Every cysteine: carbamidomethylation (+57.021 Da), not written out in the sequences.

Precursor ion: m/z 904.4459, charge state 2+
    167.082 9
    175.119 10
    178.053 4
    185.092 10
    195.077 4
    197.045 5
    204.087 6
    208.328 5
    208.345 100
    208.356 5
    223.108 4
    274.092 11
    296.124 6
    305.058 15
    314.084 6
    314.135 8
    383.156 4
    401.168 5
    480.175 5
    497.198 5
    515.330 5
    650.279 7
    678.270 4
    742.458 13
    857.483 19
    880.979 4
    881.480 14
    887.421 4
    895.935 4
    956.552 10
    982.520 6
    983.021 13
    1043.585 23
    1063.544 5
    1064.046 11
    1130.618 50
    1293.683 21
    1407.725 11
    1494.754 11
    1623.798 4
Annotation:
167.082  b2-18
175.119  y1
185.092  b2
296.124  b3-18
314.135  b3
383.156  b4-18
401.168  b4
497.198  b5-18
515.330  y4
650.279  a6
678.270  b6
742.458  y6
857.483  y7
895.935  prec-17(2+)
956.552  y8
1043.585  y9
1130.618  y10
1293.683  y11
1407.725  y12
1494.754  y13
1623.798  y14
Putative IDs:
1) PSESNYSSVDNLNLLR, 99%
Calculated monoisotopic mass: 1806.8748 Da
Mass error: +1.3 ppm
Explained intensity: 51%
Order not shown by the fragments: P1-S2, N11-L12, N13-L15

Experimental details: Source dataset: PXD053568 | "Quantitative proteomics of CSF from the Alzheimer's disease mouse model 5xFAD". This sample is of Mus musculus origin. Digestion: trypsin. Peptides were fragmented with HCD and the spectra were recorded on Q Exactive HF.